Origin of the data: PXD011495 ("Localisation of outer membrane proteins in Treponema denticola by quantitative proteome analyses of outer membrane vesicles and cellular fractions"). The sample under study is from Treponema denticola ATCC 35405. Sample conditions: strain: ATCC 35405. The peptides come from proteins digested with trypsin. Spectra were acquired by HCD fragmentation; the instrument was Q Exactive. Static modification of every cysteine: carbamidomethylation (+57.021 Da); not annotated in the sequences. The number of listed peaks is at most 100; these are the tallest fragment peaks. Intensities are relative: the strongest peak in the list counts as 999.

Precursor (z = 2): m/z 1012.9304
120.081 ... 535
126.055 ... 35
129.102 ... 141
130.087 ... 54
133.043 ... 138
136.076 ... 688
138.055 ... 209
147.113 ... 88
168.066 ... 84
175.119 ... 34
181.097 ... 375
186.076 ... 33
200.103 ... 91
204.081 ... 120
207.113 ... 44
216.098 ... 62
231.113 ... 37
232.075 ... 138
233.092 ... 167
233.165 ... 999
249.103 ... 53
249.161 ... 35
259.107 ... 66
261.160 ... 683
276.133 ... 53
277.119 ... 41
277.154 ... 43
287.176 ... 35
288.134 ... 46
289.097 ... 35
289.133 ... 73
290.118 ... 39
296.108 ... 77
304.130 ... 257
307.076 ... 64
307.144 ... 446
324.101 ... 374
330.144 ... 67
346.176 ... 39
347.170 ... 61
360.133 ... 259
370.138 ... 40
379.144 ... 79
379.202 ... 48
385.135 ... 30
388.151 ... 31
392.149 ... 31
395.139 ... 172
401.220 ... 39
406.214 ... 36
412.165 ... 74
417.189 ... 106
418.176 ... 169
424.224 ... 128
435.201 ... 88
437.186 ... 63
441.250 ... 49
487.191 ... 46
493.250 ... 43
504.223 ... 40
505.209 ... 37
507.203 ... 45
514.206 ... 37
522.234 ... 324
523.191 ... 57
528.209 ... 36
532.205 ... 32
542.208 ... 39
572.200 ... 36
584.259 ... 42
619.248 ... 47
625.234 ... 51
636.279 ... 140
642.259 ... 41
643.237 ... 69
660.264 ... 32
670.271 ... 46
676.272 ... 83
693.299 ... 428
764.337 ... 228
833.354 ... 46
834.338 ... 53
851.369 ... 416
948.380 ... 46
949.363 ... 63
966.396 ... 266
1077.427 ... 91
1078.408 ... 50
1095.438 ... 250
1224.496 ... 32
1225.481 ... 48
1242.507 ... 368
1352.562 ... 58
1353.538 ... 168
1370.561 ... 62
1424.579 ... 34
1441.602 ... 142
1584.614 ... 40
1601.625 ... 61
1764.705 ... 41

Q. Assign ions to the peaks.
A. 147.11 y1 +K, 307.14 y2 +C, 435.20 y3 +Q, 522.23 y4 +S, 636.28 y5 +N, 693.30 y6 +G, 764.34 y7 +A, 851.37 y8 +S, 966.40 y9 +D, 1095.44 y10 +E, 1242.51 y11 +F, 1370.56 y12 +Q, 1441.60 y13 +A, 1601.63 y14 +C, 1764.71 y15 +Y, 261.16 b2 +FI, 424.22 b3 +Y, 584.26 b4 +C, 129.10 y1-H2O, 130.09 y1-NH3, 289.13 y2-H2O, 290.12 y2-NH3, 417.19 y3-H2O, 418.18 y3-NH3, 504.22 y4-H2O, 505.21 y4-NH3, 619.25 y5-NH3, 676.27 y6-NH3, 833.35 y8-H2O, 834.34 y8-NH3, 948.38 y9-H2O, 949.36 y9-NH3, 1077.43 y10-H2O, 1078.41 y10-NH3, 1224.50 y11-H2O, 1225.48 y11-NH3, 1352.56 y12-H2O, 1353.54 y12-NH3, 1424.58 y13-NH3, 1584.61 y14-NH3, 406.21 b3-H2O, 233.17 a2, 200.10 int(AQ), 204.08 int(CA-CO), 216.10 int(SQ), 232.08 int(CA), 249.16 int(IY-CO), 259.11 int(FE-H2O), 276.13 int(QF), 277.12 int(FE), 277.15 int(IY), 289.10 int(QC), 296.11 int(YC-CO), 324.10 int(YC), 330.14 int(NSQ), 347.17 int(AQF), 360.13 int(CAQ), 392.15 int(FED), 395.14 int(YCA), 437.19 int(IYC), 507.20 int(CAQF), 120.08 Imm-F, 133.04 Imm-C(cam), 136.08 Imm-Y

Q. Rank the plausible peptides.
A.
* FIYCAQFEDSAGNSQCK - 99%

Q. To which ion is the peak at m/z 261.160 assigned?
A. The peak at m/z 261.160 is b2: the first 2 residues (FI), charge 1+.

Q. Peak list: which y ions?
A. y1, y2, y3, y4, y5, y6, y7, y8, y9, y10, y11, y12, y13, y14 and y15.

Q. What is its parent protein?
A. 40-residue YVTN family beta-propeller (TDE_1227, Q73NC8), residues 276 to 292.